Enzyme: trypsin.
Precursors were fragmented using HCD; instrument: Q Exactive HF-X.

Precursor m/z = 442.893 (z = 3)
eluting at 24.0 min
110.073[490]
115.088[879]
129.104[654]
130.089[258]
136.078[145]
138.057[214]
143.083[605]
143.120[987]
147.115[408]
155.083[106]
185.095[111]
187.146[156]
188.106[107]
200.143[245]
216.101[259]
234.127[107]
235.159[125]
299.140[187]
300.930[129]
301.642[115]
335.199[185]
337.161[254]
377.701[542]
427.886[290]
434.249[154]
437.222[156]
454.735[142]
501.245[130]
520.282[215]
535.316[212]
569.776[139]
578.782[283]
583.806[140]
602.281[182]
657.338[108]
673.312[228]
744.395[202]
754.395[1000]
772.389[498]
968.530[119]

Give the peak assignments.
147.115: y1+; 335.199: y3+; 535.316: y5+; 578.782: y10++; 437.222: b3+; 129.104: y1-H2O+; 130.089: y1-NH3+; 501.245: y9-H2O++; 569.776: y10-H2O++; 143.120: a1+; 110.073: immonium H

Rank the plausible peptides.
[Carbamidomethyl]-LHEMSHTVSTK, 85%

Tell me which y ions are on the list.
y1, y3, y5 and y10.